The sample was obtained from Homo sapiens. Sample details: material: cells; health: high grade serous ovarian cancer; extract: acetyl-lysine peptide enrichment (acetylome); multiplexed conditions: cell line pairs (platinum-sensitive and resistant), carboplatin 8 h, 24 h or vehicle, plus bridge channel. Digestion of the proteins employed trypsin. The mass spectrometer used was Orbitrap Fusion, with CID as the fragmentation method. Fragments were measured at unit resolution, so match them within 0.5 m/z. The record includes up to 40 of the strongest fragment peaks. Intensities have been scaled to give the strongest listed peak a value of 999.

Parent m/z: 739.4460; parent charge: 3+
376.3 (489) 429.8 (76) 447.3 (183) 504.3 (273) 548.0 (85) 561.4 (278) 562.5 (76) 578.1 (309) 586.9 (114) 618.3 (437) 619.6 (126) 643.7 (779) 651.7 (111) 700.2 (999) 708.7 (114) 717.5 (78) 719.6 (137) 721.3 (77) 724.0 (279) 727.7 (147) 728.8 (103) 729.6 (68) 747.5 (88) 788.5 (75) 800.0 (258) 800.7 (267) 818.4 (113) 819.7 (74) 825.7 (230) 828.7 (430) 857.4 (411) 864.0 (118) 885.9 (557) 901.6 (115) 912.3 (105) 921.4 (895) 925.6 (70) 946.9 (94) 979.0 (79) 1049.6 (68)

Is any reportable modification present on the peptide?
Yes, report a TMT 6/10/11-plex tag on the N-terminus, acetylation on K9 and a TMT 6/10/11-plex tag on K18.

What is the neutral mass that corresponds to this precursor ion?
The calculation (m/z − 1.00728) × 3 returns 2215.316 Da.

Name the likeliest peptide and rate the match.
[TMT6plex]-TTLTAAITK[Acetyl]ILAEGGGAK[TMT6plex]
Certainty: near certain
Not ruled out: nothing close

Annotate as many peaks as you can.
y1 376.3
y2 447.3
y3 504.3
y4 561.4
y4 isotope 562.5
b9-H2O²⁺ 578.1
b9²⁺ 586.9
y5 618.3
b10²⁺ 643.7
b11²⁺ 700.2
b5 717.5
y6 747.5
b6 788.5
b13²⁺ 800.0
y7 818.4
b14-H2O²⁺ 819.7
b14²⁺ 828.7
b15²⁺ 857.4
b16²⁺ 885.9
b7 901.6
b17²⁺ 921.4

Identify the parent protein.
Elongation factor Tu, mitochondrial (TUFM, P49411), residues 74 to 91.

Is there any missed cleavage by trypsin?
There are none.